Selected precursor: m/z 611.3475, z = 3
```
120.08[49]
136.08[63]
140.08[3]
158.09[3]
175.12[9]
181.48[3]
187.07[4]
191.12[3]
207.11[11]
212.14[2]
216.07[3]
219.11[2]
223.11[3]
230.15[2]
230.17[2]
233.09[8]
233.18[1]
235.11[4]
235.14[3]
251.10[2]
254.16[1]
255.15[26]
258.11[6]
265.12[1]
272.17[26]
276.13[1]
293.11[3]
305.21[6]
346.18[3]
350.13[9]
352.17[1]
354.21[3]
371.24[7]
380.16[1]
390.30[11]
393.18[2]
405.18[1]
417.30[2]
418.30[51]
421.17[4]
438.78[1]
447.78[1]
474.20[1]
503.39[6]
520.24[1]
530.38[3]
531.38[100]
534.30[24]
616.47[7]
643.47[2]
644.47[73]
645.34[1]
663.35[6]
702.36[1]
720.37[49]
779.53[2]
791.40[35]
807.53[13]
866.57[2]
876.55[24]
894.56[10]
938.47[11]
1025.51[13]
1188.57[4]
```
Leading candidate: [+304.2071]-LLIYSFAGEYVPR
Estimated probability: 0.99
Intensity explained: 95%
Bond coverage: 12 of 12
Source protein: Tyrosine-protein phosphatase non-receptor type substrate 1 (Sirpa, P97797)
Residues: 77-89
Protein's organism: Mus musculus
Stretches of unproven order: none
Fragment ions:
imm. F	120.08
imm. Y	136.08
y1-NH3	158.09
y1	175.12
int GE	187.07
int FA-CO	191.12
int SF-CO	207.11
int FA	219.11
int YS-CO	223.11
int YS-H2O	233.09
int SF	235.11
int YS	251.10
y2-H2O	254.16
y2-NH3	255.15
int AGE	258.11
int EY-CO	265.12
y2	272.17
int FAG	276.13
int EY	293.11
whole tag	305.21
int GEY	350.13
y3-NH3	354.21
y3	371.24
a1	390.30
int FAGE	405.18
b1	418.30
int AGEY	421.17
a2	503.39
b2	531.38
y4	534.30
a3	616.47
b3	644.47
y5-H2O	645.34
y5	663.35
y6-H2O	702.36
y6	720.37
a4	779.53
y7	791.40
b4	807.53
a5	866.57
b5-H2O	876.55
b5	894.56
y8	938.47
y9	1025.51
y10	1188.57

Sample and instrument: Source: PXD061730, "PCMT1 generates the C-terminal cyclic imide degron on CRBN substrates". The study's record names Homo sapiens and Mus musculus. The sample: run type: fraction series; material: hippocampus; tmt channels: wild type and Crbn knockout mice (4 each); fraction: 14. Digested with trypsin. Fragment spectra were generated by HCD and measured on Orbitrap Eclipse.